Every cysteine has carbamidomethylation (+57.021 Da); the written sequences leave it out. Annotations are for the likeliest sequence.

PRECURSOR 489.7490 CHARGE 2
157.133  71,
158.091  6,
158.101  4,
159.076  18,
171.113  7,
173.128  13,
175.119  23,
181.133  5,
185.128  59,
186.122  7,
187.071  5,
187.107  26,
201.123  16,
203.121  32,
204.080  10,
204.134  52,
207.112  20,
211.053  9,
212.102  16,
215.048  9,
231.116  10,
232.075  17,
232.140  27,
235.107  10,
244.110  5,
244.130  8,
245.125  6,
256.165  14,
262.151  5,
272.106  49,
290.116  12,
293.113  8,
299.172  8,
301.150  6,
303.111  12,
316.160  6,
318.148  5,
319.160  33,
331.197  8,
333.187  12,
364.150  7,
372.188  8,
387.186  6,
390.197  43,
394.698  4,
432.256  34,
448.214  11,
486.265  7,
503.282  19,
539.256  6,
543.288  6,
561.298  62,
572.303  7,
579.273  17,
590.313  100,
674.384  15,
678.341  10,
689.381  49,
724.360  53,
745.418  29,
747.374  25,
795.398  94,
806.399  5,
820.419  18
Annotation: 204.134 [y2+]; 319.160 [y3+]; 390.197 [y4+]; 503.282 [y5+]; 590.313 [y6+]; 689.381 [y7+]; 820.419 [y8+]; 159.076 [b2+]; 290.116 [b3+]; 186.122 [y2-H2O+]; 187.107 [y2-NH3+]; 301.150 [y3-H2O+]; 372.188 [y4-H2O+]; 572.303 [y6-H2O+]; 272.106 [b3-H2O+]; 318.148 [internal MVS]; 387.186 [internal SIAD]
Best candidate: GTMVSIADGK
Confidence in the match: firm
Other possibilities: n/a
Elemental formula: C40H71N11O15S
Mass error: -1.8 ppm
Share of listed intensity explained: 35%
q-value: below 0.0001
Source protein: Propionate--CoA ligase (prpE, Q5LPB4)
Position in protein: 592-601
Protein's organism: Ruegeria pomeroyi
Order taken from the database: G1-T2, G9-K10
Apparently also in the isolation window: ALAYEVASR (2+), giving 175.119 [y1+]; 185.128 [b2+]; 256.165 [b3+]; 262.151 [y2+]; 333.187 [y3+]; 432.256 [y4+]; 561.298 [y5+]; 724.360 [y6+]; 795.398 [y7+]

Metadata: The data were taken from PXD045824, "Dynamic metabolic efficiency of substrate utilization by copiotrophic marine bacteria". Organisms in this study: Alteromonas macleodii and Ruegeria pomeroyi DSS-3. Sample conditions: strain: DSS-3; material: cells; medium: acetate. Cleaved with trypsin. Spectra from Orbitrap Fusion.